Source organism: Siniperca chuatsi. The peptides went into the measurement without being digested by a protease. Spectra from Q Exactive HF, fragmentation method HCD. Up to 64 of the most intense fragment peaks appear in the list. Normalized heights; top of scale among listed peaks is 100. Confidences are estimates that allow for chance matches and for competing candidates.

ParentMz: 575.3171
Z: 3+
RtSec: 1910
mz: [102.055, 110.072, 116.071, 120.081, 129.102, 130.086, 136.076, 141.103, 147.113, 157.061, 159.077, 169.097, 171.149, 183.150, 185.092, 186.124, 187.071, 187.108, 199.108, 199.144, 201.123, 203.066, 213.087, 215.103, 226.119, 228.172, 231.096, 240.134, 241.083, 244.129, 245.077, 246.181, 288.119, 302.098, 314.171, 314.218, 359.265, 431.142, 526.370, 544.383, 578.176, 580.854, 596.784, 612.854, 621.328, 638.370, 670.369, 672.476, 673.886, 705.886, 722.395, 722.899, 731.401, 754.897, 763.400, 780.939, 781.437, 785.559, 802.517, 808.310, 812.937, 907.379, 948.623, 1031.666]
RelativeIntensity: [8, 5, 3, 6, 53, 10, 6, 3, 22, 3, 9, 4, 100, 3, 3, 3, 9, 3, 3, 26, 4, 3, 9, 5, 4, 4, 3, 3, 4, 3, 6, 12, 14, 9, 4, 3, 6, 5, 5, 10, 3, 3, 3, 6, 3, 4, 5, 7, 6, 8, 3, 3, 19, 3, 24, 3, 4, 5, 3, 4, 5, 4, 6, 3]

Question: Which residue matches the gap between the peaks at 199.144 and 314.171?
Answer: The gap is 115.027, which matches aspartate (D), residue mass 115.027.

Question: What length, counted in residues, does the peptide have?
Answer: It has 15 residues.

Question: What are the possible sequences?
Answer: VVDADEM[Oxidation]YLKGKLVK (very strong)

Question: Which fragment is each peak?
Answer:
- y1, 147.11
- y2, 246.18
- y3, 359.27
- y5, 544.38
- y6, 672.48
- y7, 785.56
- y8, 948.62
- y10²⁺, 612.85
- y11²⁺, 670.37
- y12²⁺, 705.89
- y13²⁺, 763.40
- y14²⁺, 812.94
- b2, 199.14
- b3, 314.17
- y1-H2O, 129.10
- y1-NH3, 130.09
- y2-H2O, 228.17
- y9-CH4SO, 1031.67
- y10-CH4SO²⁺, 580.85
- y11-CH4SO²⁺, 638.37
- y12-CH4SO²⁺, 673.89
- y13-CH4SO²⁺, 731.40
- y14-CH4SO²⁺, 780.94
- a2, 171.15
- internal DA-CO, 159.08
- internal KG, 186.12
- internal DA, 187.07
- internal VD-CO, 187.11
- internal VD, 215.10
- internal DE, 245.08
- internal DAD, 302.10
- internal KGK, 314.22
- internal DADE, 431.14
- imm E, 102.06
- imm Y, 136.08
- y14-CH4SO²⁺ 13C, 781.44

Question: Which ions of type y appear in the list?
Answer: y1, y2, y3, y5, y6, y7, y8, y10, y11, y12, y13 and y14.

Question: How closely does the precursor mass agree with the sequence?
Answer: m/z calculated: 575.3148. Resulting error: +4.0 ppm.